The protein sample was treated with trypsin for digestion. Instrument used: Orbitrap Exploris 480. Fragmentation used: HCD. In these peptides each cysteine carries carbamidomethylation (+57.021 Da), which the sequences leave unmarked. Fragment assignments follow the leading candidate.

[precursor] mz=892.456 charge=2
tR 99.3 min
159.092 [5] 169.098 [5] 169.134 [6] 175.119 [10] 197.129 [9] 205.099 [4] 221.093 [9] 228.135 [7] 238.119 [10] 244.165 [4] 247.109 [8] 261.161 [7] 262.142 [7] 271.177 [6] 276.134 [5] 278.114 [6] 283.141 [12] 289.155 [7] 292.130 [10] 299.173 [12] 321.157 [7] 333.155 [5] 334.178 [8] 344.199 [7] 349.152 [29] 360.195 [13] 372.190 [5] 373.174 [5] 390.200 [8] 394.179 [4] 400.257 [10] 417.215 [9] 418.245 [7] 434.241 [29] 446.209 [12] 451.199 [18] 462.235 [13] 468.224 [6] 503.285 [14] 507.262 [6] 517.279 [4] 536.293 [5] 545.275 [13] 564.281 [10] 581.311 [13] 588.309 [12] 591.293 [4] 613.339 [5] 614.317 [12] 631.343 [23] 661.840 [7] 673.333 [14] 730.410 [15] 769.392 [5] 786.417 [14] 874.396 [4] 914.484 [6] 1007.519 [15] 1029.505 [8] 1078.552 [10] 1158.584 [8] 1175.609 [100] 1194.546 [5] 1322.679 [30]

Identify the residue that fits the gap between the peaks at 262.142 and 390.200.
A difference of 128.058 is observed; it matches glutamine (Q), residue mass 128.059.

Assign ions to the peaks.
262.142 y2, 390.200 y3, 503.285 y4, 631.343 y5, 730.410 y6, 1007.519 y8, 1078.552 y9, 1175.609 y10, 588.309 y10 2+, 1322.679 y11, 661.840 y11 2+, 292.130 b3, 349.152 b4, 462.235 b5, 372.190 y3-H2O, 373.174 y3-NH3, 613.339 y5-H2O, 614.317 y5-NH3, 1158.584 y10-NH3, 591.293 b6-H2O, 321.157 a4, 434.241 a5, 169.098 internal PA, 221.093 internal YG, 228.135 internal VQ, 261.161 internal LF, 278.114 internal NY, 283.141 internal PAN, 334.178 internal YGL, 545.275 internal PANYV, 673.333 internal PANYVQ

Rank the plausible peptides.
GAYGLFPANYVQLQDK
Probability correct: 99%

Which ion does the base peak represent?
Ion: y10. m/z: 1175.609. Corresponds to the last 10 residues (PANYVQLQDK), charge 1+.

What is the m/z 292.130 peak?
Ion b3 is the peak at m/z 292.130: the first 3 residues (GAY), charge 1+.

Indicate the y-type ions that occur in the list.
y2, y3, y4, y5, y6, y8, y9, y10 and y11.